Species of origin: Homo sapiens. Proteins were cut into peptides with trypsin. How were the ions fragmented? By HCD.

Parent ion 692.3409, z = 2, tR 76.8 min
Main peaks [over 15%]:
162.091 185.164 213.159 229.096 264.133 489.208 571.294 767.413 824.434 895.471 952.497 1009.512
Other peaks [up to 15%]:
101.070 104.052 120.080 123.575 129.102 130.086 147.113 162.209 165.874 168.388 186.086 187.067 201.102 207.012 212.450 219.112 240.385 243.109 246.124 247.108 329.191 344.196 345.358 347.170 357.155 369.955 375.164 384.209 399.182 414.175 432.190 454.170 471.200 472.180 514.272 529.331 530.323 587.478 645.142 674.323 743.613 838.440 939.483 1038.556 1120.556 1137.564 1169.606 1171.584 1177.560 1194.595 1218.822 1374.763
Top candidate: (+42.01)-FGQGGAGPVGGQGPR (confident, 99%)
Modifications: acetylation on the N-terminus
Molecular formula: C59H90N20O19
Theoretical neutral mass: 1382.6691 Da
Error: -1.3 ppm
Cleavages seen: 10 of 14
Taxon: Homo sapiens
Precursor neutral mass: 1382.667 Da
Marked peaks:
101.070 Imm-Q
120.080 Imm-F
162.091 a(1)
186.086 int. GQ
219.112 a(2)
229.096 b(2)-H2O
243.109 int. GQG
247.108 b(2)
329.191 y(3)
347.170 a(3)
357.155 b(3)-H2O
375.164 b(3)
384.209 y(8) 2+
414.175 b(4)-H2O
432.190 b(4)
471.200 b(5)-H2O
472.180 b(5)-NH3
489.208 b(5)
514.272 y(5)
571.294 y(6)
767.413 y(8)
824.434 y(9)
895.471 y(10)
952.497 y(11)
1009.512 y(12)
1120.556 y(13)-NH3
1137.564 y(13)
1177.560 y(14)-NH3
1194.595 y(14)